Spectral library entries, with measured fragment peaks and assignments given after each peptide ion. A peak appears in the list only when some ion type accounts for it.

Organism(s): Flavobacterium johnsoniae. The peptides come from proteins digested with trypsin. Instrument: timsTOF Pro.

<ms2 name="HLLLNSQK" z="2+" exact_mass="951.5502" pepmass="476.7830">
<masses>251.150 344.198 346.225 362.203 364.231 573.349 574.328 589.337 591.361 660.392 678.393 684.409 685.392 702.409 788.452 797.482 798.486 815.493 952.556</masses>
<heights>15 5 20 18 7 5 3 16 14 9 29 4 28 65 5 3 8 37 100</heights>
<ann>"b2" "y3-H2O" "b3-H2O" "y3" "b3" "b5-H2O" "b5-NH3" "y5" "b5" "b6-H2O" "b6" "y6-H2O" "y6-NH3" "y6" "b7-H2O" "y7-H2O" "y7-NH3" "y7" "precursor"</ann>
</ms2>
Conf.: 99%

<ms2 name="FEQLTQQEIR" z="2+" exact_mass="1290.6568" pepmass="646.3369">
<masses>277.119 405.180 417.247 499.278 518.262 545.303 656.343 673.363 774.420 870.458 887.492 998.541 1015.556</masses>
<heights>13 42 51 34 35 55 17 64 75 17 34 100 20</heights>
<ann>"b2" "b3" "y3" "y8-H2O++" "b4" "y4" "y5-NH3" "y5" "y6" "y7-NH3" "y7" "y8-NH3" "y8"</ann>
</ms2>
Conf.: 99%

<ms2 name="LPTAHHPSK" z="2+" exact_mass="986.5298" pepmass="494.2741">
<masses>270.145 303.163 331.204 380.206 468.260 544.265 605.323 639.333 657.350 754.392 759.395 777.404 841.428 874.457</masses>
<heights>7 4 13 4 7 7 6 9 14 3 7 33 5 100</heights>
<ann>"internal PTA" "y5++" "y3" "y7-H2O++" "y4" "internal PTAHH" "y5" "b6-H2O" "b6" "b7" "y7-H2O" "y7" "b8" "y8"</ann>
</ms2>
Conf.: 99%

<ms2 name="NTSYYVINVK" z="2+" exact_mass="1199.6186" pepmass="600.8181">
<masses>285.118 360.223 473.308 572.378 591.816 735.436 898.503 985.536</masses>
<heights>8 24 24 39 5 100 81 73</heights>
<ann>"b3-H2O" "y3" "y4" "y5" "precursor-H2O++" "y6" "y7" "y8"</ann>
</ms2>
Conf.: 99%